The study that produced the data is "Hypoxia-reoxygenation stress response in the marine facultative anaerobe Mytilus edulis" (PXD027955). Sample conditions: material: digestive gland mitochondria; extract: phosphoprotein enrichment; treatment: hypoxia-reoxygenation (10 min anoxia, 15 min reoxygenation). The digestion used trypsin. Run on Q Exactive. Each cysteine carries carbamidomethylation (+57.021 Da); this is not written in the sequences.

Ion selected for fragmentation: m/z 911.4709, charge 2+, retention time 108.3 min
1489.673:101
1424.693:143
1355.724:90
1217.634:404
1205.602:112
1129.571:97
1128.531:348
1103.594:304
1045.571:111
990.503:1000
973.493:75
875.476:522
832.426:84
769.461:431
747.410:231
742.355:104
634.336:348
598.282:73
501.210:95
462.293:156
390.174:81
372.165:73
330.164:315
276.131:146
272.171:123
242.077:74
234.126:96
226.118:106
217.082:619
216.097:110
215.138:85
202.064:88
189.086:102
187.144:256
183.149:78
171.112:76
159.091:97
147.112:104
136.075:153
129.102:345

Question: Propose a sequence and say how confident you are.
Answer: SEIFQNLN[Deamidated]GALGDTTLK
Confidence: high

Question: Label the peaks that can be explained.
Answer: y1-H2O = 129.10, y1 = 147.11, int(LG) = 171.11, int(TL-CO) = 187.14, a2 = 189.09, int(TL) = 215.14, b2 = 217.08, int(FQ) = 276.13, b3 = 330.16, int(FQN) = 390.17, y4 = 462.29, y6 = 634.34, y7 = 747.41, b7 = 832.43, y9 = 875.48, y10-NH3 = 973.49, y10 = 990.50, y11 = 1103.59, y12 = 1217.63